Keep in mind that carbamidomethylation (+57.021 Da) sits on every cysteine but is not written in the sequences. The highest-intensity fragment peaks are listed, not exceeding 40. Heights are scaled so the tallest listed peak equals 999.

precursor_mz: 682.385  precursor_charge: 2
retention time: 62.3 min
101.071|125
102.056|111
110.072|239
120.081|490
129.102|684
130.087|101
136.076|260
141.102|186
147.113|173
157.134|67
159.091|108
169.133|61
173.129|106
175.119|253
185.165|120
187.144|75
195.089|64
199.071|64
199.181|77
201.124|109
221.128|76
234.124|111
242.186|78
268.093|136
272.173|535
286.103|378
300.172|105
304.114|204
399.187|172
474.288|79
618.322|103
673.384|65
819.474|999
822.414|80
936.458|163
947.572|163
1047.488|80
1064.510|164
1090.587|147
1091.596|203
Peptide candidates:
1) [Acetyl]-SSSLKPYLTAVR (good, 90%)
Modified residues: acetylation on the N-terminus | Chemical formula: C61H102N16O19 | Bond coverage: 5 of 11 | Observed mass: 1362.755 Da
Peak annotations: 175.119 = y1; 819.474 = y7; 947.572 = y8; 474.288 = y8^2; 304.114 = b3; 1090.587 = b10; 199.071 = b2-18; 286.103 = b3-18; 399.187 = b4-18; 102.056 = a1; 673.384 = precursor-18^2; 136.076 = imm(Y)

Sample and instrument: Taxon: Nasonia vitripennis. The digest was prepared with trypsin. What were the spectra measured on? Q Exactive HF.